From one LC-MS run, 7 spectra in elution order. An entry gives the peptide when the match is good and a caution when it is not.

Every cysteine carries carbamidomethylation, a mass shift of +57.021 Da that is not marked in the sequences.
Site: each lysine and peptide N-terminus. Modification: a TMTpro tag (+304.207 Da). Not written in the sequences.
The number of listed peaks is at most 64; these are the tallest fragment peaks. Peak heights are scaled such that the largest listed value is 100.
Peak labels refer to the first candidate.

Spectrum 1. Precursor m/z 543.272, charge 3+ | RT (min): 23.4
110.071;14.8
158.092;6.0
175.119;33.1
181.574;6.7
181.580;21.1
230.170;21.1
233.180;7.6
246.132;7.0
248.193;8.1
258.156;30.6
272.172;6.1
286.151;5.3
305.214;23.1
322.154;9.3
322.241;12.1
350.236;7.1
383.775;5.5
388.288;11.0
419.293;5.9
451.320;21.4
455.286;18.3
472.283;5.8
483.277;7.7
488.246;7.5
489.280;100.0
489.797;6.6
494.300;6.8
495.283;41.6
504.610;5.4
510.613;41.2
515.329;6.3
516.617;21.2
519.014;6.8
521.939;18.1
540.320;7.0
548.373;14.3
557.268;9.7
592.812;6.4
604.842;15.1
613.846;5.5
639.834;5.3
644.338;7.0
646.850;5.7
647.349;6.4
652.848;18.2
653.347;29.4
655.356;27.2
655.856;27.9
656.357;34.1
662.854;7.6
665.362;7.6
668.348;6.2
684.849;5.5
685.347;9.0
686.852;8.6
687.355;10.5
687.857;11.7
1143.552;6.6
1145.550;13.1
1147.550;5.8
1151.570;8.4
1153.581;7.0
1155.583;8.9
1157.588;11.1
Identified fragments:
175.119  y1
322.154  y2
455.286  b3 2+
158.092  y1-NH3
258.156  y2-CH4SO
488.246  y4-CH4SO
489.797  b4-H3PO4 2+
540.320  b5-H3PO4 2+
604.842  b6-H3PO4 2+
510.613  prec-H3PO4 3+
521.939  prec-CH4SO 3+
305.214  whole tag
Candidate: GKDS[+79.9663]TEM[+15.9949]R - strong; alternatively GKDST[+79.9663]EM[+15.9949]R - very weak
Positional isomers that this scan does not fully resolve.
PTMs: phosphorylation on S4 and oxidation on M7; Molecular formula: C51[13C]14H113N14[15N]4O25PS; Organism: Mus musculus; Observed mass: 1626.794 Da; Residues the ladder does not order: G1-D3, S4-E6

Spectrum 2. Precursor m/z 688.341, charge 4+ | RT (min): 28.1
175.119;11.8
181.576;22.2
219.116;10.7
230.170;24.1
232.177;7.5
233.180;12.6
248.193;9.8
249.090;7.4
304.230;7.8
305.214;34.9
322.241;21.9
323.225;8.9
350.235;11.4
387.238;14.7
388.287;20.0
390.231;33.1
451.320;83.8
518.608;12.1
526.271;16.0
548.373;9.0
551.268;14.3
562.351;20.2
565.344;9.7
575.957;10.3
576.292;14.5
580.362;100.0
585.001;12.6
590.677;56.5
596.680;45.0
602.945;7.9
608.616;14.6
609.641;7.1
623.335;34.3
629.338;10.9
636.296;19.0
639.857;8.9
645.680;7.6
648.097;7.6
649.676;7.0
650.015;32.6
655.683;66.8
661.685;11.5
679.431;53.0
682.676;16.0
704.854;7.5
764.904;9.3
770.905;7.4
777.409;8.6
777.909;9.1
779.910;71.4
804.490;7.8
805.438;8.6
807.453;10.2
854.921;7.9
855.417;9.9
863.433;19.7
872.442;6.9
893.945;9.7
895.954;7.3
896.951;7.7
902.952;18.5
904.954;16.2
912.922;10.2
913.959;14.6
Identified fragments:
451.320  y1
580.362  y2
679.431  y3
704.854  b9 2+
551.268  b11 3+
608.616  b13 3+
562.351  y2-H2O
387.238  b4-H3PO4 2+
526.271  b6-H2O 2+
777.409  b11-H3PO4 2+
863.433  b13-H3PO4 2+
913.959  b14-H3PO4 2+
305.214  whole tag
777.909  b11-H3PO4 2+ iso1
Candidate: RSRS[+79.9663]PTPQNQDGDTM[+15.9949]VEK - moderate; alternatively RS[+79.9663]RSPTPQNQDGDTM[+15.9949]VEK - very weak; alternatively RSRSPT[+79.9663]PQNQDGDTM[+15.9949]VEK - very weak
Positional isomers that this scan does not fully resolve.
Organism: Mus musculus; Observed mass: 2749.335 Da

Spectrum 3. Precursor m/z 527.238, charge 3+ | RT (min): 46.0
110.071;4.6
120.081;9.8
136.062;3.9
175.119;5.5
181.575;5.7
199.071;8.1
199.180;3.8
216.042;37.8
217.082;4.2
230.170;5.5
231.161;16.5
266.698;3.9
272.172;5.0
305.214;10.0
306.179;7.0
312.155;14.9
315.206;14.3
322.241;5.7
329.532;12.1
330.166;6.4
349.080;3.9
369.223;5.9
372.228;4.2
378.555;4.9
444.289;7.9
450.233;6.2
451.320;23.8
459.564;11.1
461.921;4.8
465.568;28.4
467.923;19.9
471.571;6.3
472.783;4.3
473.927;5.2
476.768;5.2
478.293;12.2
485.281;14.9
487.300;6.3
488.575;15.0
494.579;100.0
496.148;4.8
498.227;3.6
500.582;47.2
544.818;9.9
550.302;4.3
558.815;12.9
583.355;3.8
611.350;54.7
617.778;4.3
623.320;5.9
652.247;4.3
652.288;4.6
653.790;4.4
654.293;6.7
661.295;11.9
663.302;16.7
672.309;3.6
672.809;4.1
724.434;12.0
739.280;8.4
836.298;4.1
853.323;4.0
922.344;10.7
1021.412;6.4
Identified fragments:
349.080  y2
496.148  y3
652.247  y4
739.280  y5
853.323  y6
231.161  b1 2+
836.298  y6-NH3
922.344  y7-H3PO4
1021.412  y8-H3PO4
315.206  b3-H3PO4 2+
372.228  b4-H3PO4 2+
494.579  prec-H3PO4 3+
120.081  imm(F)
216.042  imm(Y(ph))
305.214  whole tag
Candidate: RVS[+79.9663]NSRFY[+79.9663]S - very strong
PTMs: phosphorylation on S3 and phosphorylation on Y8; Molecular formula: C56[13C]7H101N17[15N]2O24P2; Organism: Mus musculus; Observed mass: 1578.692 Da; Residues the ladder does not order: V2-S3, Y8-S9

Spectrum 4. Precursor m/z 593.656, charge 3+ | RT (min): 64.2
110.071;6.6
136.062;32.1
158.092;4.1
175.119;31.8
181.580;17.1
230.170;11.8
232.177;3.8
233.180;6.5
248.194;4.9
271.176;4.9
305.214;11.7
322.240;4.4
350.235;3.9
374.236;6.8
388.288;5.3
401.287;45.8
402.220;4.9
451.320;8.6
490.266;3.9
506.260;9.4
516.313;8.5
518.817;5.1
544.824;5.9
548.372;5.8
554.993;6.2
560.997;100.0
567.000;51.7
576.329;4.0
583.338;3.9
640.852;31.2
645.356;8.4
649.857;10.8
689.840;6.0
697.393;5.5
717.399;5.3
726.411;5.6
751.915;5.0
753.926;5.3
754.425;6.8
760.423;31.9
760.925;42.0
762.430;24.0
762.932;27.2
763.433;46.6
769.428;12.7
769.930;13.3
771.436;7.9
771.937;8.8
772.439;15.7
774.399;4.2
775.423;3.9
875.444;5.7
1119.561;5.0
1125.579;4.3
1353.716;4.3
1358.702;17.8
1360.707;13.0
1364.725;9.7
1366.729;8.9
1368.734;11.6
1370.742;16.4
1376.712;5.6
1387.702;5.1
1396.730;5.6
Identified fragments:
175.119  y1
401.287  y3
516.313  y4
645.356  y5
774.399  y6
875.444  y7
689.840  b6 2+
158.092  y1-NH3
271.176  y2-NH3
518.817  b4-H3PO4 2+
583.338  b5-H3PO4 2+
640.852  b6-H3PO4 2+
697.393  b7-H3PO4 2+
560.997  prec-H3PO4 3+
305.214  whole tag
Candidate: S[+79.9663]KTEEDILR - very strong
PTMs: phosphorylation on S1; Molecular formula: C61[13C]14H130N15[15N]4O27P; Organism: Mus musculus; Observed mass: 1777.946 Da; Residues the ladder does not order: S1-K2

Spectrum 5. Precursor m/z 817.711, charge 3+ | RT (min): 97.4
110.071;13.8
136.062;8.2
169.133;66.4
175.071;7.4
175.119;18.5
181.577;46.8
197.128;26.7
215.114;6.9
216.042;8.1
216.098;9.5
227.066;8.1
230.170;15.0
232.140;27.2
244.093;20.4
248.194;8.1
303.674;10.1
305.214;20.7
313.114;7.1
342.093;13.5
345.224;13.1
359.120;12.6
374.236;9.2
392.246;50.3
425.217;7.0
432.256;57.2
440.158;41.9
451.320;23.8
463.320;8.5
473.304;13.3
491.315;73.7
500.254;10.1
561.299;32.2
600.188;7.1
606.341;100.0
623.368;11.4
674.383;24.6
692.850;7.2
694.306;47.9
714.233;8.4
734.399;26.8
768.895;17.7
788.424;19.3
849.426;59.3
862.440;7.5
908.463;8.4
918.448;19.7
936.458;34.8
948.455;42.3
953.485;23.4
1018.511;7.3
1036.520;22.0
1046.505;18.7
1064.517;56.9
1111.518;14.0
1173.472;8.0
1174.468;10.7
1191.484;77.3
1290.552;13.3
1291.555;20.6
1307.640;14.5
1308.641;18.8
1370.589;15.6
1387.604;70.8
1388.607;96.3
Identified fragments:
175.119  y1
232.140  y2
345.224  y3
432.256  y4
561.299  y5
674.383  y6
788.424  y7
948.455  y8
1191.484  y9
1290.552  y10
1387.604  y11
694.306  y11 2+
392.246  b1
491.315  b2
606.341  b3
734.399  b4
849.426  b5
936.458  b6
1064.517  b7
215.114  y2-NH3
1173.472  y9-H2O
1174.468  y9-NH3
1370.589  y11-NH3
473.304  b2-H2O
918.448  b6-H2O
1046.505  b7-H2O
463.320  a2
908.463  a6
1036.520  a7
169.133  int PV-CO
197.128  int PV
216.098  int SQ
244.093  int DQ
359.120  int DQD
440.158  int PVY[+79.9663]
600.188  int PVY[+79.9663]C
714.233  int PVY[+79.9663]CN
216.042  imm(Y(ph))
305.214  whole tag
1291.555  y10 iso1
1388.607  y11 iso1
Candidate: SVDQDSQPVY[+79.9663]CNLESLGR - very strong
PTMs: phosphorylation on Y10; Molecular formula: C93[13C]7H161N26[15N]2O39PS; Organism: Mus musculus; Observed mass: 2450.111 Da; Residues the ladder does not order: none

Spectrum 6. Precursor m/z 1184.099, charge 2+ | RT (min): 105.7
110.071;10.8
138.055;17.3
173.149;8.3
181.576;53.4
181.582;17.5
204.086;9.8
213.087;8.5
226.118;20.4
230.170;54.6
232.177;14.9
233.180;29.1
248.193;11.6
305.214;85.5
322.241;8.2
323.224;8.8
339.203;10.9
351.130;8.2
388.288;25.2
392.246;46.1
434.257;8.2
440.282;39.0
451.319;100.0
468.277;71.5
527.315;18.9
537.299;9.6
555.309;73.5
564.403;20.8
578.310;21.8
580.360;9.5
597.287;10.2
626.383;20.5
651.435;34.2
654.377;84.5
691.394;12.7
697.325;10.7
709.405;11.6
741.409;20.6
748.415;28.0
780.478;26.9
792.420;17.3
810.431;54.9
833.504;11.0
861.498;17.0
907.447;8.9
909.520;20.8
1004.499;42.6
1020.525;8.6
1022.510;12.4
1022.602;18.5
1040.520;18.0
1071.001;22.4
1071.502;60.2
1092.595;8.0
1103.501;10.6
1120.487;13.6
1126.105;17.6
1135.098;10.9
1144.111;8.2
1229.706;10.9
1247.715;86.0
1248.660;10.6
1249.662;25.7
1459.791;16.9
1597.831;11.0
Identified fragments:
451.319  y1
564.403  y2
651.435  y3
780.478  y4
909.520  y5
1022.602  y6
1247.715  y8
1459.791  y10
392.246  b1
555.309  b2
654.377  b3
741.409  b4
1120.487  b7
1229.706  y8-H2O
537.299  b2-H2O
810.431  b5-H3PO4
1022.510  b7-H3PO4
527.315  a2
626.383  a3
213.087  int PD
226.118  int PQ
339.203  int PQL
597.287  int PQLEE
305.214  whole tag
Candidate: SYVSS[+79.9663]PDPQLEESLK - very strong
PTMs: phosphorylation on S5; Molecular formula: C89[13C]14H166N19[15N]4O37P; Organism: Mus musculus; Observed mass: 2366.183 Da; Residues the ladder does not order: P6-D7, P8-Q9

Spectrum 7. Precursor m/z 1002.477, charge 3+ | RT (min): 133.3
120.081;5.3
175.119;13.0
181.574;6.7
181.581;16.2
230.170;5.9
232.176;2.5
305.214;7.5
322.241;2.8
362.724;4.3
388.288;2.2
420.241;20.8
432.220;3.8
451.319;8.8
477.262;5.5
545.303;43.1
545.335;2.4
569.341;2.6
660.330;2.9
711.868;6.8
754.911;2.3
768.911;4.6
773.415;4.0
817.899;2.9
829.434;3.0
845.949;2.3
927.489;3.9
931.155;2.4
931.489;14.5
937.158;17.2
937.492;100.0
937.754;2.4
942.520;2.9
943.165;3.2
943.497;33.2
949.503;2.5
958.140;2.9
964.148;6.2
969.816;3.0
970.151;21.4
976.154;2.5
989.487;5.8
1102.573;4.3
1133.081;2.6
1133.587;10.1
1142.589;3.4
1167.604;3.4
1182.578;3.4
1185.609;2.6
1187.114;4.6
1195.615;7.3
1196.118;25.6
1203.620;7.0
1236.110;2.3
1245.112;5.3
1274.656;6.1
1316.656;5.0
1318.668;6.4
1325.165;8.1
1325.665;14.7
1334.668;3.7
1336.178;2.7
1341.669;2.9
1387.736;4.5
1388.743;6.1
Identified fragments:
175.119  y1
432.220  y4
545.303  y5
660.330  y6
773.415  y7
989.487  y9
1102.573  y10
1203.620  y11
1274.656  y12
1387.736  y13
420.241  b1
477.262  b2
829.434  b6
942.520  b7
1185.609  y11-H2O
969.816  prec-H3PO4 3+
305.214  whole tag
1388.743  y13 iso1
Candidate: DGPPSALGS[+79.9663]RES[+79.9663]LATLSELDLGAER - strong
PTMs: phosphorylation on S9 and phosphorylation on S12; Molecular formula: C114[13C]7H204N32[15N]2O50P2; Organism: Mus musculus; Observed mass: 3004.409 Da; Residues the ladder does not order: P3-A6, G8-S12, S17-E18, G22-E24

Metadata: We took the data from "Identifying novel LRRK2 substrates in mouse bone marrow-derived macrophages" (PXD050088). Biological source: Mus musculus. Experimental condition: material: bone marrow-derived macrophages. Cleavage enzyme: trypsin. Spectra were recorded on Orbitrap Eclipse using HCD fragmentation.